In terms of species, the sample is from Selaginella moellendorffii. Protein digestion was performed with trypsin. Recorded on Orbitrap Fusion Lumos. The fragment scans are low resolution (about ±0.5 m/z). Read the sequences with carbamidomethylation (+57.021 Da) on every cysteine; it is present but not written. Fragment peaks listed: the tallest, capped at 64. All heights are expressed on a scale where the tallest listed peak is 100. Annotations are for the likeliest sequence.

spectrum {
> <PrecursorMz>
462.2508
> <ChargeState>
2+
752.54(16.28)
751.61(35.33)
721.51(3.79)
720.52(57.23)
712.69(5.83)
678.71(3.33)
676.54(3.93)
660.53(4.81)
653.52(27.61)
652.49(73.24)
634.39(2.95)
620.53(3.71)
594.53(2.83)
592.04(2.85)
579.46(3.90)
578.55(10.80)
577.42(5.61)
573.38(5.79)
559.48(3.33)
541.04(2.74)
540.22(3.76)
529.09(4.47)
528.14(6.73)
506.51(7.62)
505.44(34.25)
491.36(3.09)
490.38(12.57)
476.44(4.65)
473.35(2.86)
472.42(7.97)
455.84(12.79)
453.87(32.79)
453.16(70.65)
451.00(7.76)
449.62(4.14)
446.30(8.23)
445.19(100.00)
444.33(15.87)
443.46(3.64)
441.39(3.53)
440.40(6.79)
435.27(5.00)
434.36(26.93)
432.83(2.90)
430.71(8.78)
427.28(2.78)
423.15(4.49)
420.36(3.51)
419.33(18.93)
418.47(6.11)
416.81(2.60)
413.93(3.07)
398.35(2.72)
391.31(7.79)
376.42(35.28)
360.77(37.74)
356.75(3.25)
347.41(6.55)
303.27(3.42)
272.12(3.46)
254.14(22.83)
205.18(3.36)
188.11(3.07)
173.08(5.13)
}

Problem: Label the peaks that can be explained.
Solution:
347.41	y3
434.36	y4
505.44	y5
652.49	y6
751.61	y7
376.42	y7++
419.33	b4
490.38	b5
577.42	b6
254.14	b3-H2O
472.42	b5-H2O
559.48	b6-H2O
660.53	b7-H2O
453.16	p-H2O++
420.36	b4 M+1
435.27	y4 M+1
473.35	b5-H2O M+1
491.36	b5 M+1
506.51	y5 M+1
653.52	y6 M+1
752.54	y7 M+1

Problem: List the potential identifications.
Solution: ATVFASTAR
Est. probability: 99%

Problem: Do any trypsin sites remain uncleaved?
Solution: Missed cleavages: none.

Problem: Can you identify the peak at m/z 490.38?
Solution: m/z 490.38, ion b5, the first 5 residues (ATVFA), charge 1+.

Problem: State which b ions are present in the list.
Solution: b4, b5 and b6.

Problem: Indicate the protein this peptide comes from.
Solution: Agglutinin domain-containing protein (SELMODRAFT_447143, D8SX47), residues 417 to 425 (not unique: other genes encoding it, 1).